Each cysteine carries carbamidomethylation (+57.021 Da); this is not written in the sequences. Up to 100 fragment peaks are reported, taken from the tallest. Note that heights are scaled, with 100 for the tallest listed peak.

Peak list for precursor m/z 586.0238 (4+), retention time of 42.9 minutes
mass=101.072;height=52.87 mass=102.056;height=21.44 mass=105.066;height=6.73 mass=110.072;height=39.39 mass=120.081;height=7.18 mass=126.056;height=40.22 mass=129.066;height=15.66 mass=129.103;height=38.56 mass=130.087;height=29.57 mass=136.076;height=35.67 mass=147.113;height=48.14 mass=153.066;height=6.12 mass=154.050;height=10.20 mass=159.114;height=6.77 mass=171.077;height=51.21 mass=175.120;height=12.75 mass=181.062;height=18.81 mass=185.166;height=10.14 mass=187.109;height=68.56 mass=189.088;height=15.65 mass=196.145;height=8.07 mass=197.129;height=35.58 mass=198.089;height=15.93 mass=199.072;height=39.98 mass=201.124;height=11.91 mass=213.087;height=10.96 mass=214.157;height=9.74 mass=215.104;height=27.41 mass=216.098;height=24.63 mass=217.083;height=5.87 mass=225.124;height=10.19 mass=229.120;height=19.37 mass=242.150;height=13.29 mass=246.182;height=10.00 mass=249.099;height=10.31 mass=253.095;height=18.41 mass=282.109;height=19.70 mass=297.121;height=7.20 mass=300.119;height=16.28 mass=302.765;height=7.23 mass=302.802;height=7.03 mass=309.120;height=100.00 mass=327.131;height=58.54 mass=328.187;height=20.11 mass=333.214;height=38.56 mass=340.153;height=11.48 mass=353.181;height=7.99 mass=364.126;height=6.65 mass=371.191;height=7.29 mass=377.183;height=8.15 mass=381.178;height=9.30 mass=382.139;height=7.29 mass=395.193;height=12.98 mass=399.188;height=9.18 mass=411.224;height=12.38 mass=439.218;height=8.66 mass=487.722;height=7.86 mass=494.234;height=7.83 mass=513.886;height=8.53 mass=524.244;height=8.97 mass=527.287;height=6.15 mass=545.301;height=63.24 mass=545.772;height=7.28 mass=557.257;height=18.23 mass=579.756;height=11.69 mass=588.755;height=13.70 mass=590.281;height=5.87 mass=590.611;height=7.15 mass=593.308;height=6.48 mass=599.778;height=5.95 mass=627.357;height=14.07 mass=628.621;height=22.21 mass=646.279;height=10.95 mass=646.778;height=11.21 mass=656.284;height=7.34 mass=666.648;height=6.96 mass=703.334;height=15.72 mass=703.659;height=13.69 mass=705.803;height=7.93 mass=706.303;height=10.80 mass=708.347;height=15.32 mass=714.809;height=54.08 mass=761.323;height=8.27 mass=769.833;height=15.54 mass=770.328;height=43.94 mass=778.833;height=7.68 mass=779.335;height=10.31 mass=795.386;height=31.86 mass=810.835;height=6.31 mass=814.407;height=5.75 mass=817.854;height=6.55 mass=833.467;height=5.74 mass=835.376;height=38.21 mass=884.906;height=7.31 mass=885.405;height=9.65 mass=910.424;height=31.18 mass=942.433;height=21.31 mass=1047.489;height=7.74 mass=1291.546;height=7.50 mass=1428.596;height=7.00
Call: ESQIDVLQHDEHDSYPDSVK - 0.99
Modifications: none; Molecular formula: C99H149N27O39; Calculated monoisotopic mass: 2340.0506 Da; Precursor error: +6.6 ppm; Explained intensity: 69%; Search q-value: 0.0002; Source protein: Nectin-3 (Nectin3, A6IQW8); Residues: 452-471; Observed mass: 2340.066 Da
What each peak is:
- Q immonium, 101.07
- a1, 102.06
- H immonium, 110.07
- y1-H2O, 129.10
- y1-NH3, 130.09
- Y immonium, 136.08
- y1, 147.11
- int SV-CO, 159.11
- int SV, 187.11
- a2, 189.09
- int SQ-H2O, 198.09
- b2-H2O, 199.07
- int ID-CO, 201.12
- int PD, 213.09
- int QI-CO, 214.16
- int DV, 215.10
- int SQ, 216.10
- b2, 217.08
- int ID, 229.12
- int QI, 242.15
- y2, 246.18
- int HD, 253.10
- int PDS-H2O, 282.11
- int PDS, 300.12
- b3-H2O, 327.13
- int IDV, 328.19
- y3, 333.21
- int HDE-H2O, 364.13
- int HDE, 382.14
- int PDSV, 399.19
- int LQHD, 494.23
- y9 2+, 524.24
- y5-H2O, 527.29
- y5, 545.30
- y14 3+, 557.26
- y10-H2O 2+, 579.76
- y10 2+, 588.76
- y15 3+, 590.28
- y15 3+ M+1, 590.61
- y16 3+, 628.62
- y11 2+, 646.28
- y11 2+ M+1, 646.78
- y12-H2O 2+, 705.80
- y12-NH3 2+, 706.30
- y6, 708.35
- y12 2+, 714.81
- y13-H2O 2+, 769.83
- y13-NH3 2+, 770.33
- y13 2+, 778.83
- y13 2+ M+1, 779.34
- y7, 795.39
- y14 2+, 835.38
- y15 2+, 884.91
- y15 2+ M+1, 885.41
- y8, 910.42
- y16 2+, 942.43
- y9, 1047.49
- y11, 1291.55
- y12, 1428.60

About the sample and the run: The study's record names Mus musculus and Rattus norvegicus. Protease: trypsin. The experiment used HCD for fragmentation.